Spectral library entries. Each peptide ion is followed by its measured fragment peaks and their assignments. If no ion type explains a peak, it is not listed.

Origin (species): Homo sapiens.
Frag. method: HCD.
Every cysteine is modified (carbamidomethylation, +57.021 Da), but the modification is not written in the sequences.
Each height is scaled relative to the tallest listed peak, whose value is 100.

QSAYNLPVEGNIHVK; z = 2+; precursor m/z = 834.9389
110.071	3	Imm-H
136.076	17	Imm-Y
198.088	7	b2-H2O
216.098	13	b2
246.182	3	y2
269.124	7	b3-H2O
278.114	16	internal-YN
287.134	7	b3
383.241	7	y3
433.171	5	b4-NH3
496.324	5	y4
547.217	16	b5-NH3
660.300	27	b6-NH3
667.388	14	y6
703.844	7	b13-NH3++
796.429	6	y7
825.928	7	precursor-H2O++
895.501	5	y8
974.548	6	y9-H2O
992.550	100	y9
1105.635	17	y10
1219.681	6	y11
Estimated probability: 99%

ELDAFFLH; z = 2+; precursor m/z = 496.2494
102.055	6	a1
110.072	19	Imm-H
120.081	26	Imm-F
156.077	100	y1
159.077	14	internal-DA-CO
187.071	7	internal-DA
191.118	2	internal-AF-CO
201.123	2	internal-LD-CO
215.139	57	a2
219.112	3	internal-AF
225.123	29	b2-H2O
229.117	2	internal-LD
243.134	6	b2
251.150	6	y2-H2O
267.147	2	internal-FF-CO
269.161	36	y2
282.153	1	y4++
295.144	7	internal-FF
334.139	13	internal-DAF
340.150	39	b3-H2O
358.163	1	b3
366.182	8	y6-H2O++
398.218	2	y3-H2O
411.189	10	b4-H2O
416.229	28	y3
481.207	8	internal-DAFF
563.297	32	y4
634.334	15	y5
731.353	3	y6-H2O
749.360	24	y6
Estimated probability: 99%

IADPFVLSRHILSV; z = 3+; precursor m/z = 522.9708
110.072	21	Imm-H
118.087	19	y1
120.081	38	Imm-F
157.134	100	a2
173.128	7	internal-LS-CO
185.092	12	internal-DP-CO
185.128	63	b2
201.123	17	internal-LS
205.118	43	y2
213.087	14	internal-DP
217.133	36	internal-PF-CO
227.175	7	internal-IL
245.128	45	internal-PF
300.155	19	b3
344.197	17	internal-PFV
360.155	23	internal-DPF
459.224	7	internal-DPFV
568.815	17	b10++
625.360	8	b11++
634.380	41	y11++
691.893	9	y12++
692.397	10	y12++ isotope
724.444	8	y6
727.412	8	y13++
727.913	15	y13++ isotope
811.477	29	y7
924.563	46	y8
1023.630	32	y9
1170.701	11	y10
Estimated probability: 99%

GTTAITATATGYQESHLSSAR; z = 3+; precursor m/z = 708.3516
145.097	17	internal-TA-CO
155.082	13	internal-TA-H2O
159.077	14	b2
173.092	21	internal-TA
175.119	34	y1
242.114	59	b3-H2O
268.167	22	internal-TAI-H2O
286.178	13	internal-TAI
313.151	100	b4-H2O
327.168	16	y6-NH3++
331.161	70	b4
333.189	16	y3
416.250	19	a5
420.221	48	y4
426.235	50	b5-H2O
444.247	26	b5
467.226	16	internal-ESHL
527.282	24	b6-H2O
533.302	24	y5
598.324	23	b7-H2O
668.320	13	y12++
670.365	25	y6
703.840	14	y13++
754.360	25	y14++
757.393	32	y7
789.884	19	y15++
840.405	52	y16++
886.443	36	y8
896.954	14	y17++
1014.493	26	y9
1177.569	12	y10
1234.572	25	y11
1335.619	20	y12
Estimated probability: 99%

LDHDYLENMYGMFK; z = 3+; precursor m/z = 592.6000
129.102	75	y1-H2O
130.086	46	y1-NH3
136.076	99	Imm-Y
147.113	61	y1
201.123	47	a2
211.107	9	b2-H2O
221.091	14	internal-YG
229.118	37	b2
253.093	54	internal-DH
276.167	9	y2-H2O
294.180	94	y2
348.163	8	b3-H2O
352.132	36	internal-MYG
366.176	13	b3
368.120	31	internal-DHD
463.195	11	b4-H2O
481.202	70	b4
482.244	100	y4
616.269	32	a5
626.262	9	b5-H2O
644.265	82	b5
645.305	86	y5
757.353	43	b6
776.344	12	y6
886.384	14	b7
890.394	18	y7
Estimated probability: 99%

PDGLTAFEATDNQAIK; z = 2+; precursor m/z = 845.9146
147.113	15	y1
185.090	11	a2
213.086	27	b2
260.196	12	y2
270.107	76	b3
331.233	8	y3
355.197	65	a4
383.191	48	b4
442.264	6	y4-NH3
456.245	11	a5
466.229	27	b5-H2O
484.237	20	b5
537.265	30	b6-H2O
555.276	31	b6
573.336	16	y5
684.327	8	b7-H2O
702.347	15	b7
789.408	23	y7
836.918	12	precursor-H2O++
837.413	21	precursor-H2O++ isotope
860.446	50	y8
989.485	66	y9
1136.554	100	y10
1207.591	75	y11
1308.639	94	y12
Estimated probability: 99%